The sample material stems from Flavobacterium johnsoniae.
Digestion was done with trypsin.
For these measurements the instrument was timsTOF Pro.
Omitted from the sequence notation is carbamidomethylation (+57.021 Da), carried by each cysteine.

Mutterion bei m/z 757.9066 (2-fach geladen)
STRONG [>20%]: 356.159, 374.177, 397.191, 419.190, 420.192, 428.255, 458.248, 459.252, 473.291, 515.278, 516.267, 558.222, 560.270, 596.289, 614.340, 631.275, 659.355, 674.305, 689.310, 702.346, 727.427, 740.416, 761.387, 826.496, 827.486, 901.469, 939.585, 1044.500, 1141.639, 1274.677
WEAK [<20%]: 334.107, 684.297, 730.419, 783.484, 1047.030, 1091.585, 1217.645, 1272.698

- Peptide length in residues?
  13 residues.

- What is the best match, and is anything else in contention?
  1. EIMSDIVIVGWPR (99%)

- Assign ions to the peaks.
  internal-MSD (334.107); b3-H2O (356.159); b3 (374.177); y3 (458.248); y4 (515.278); b5-H2O (558.222); y5 (614.340); b6 (689.310); y6 (727.427); y7 (826.496); b8 (901.469); y8 (939.585); y10 (1141.639); y11 (1272.698)

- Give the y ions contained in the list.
  y3, y4, y5, y6, y7, y8, y10 and y11.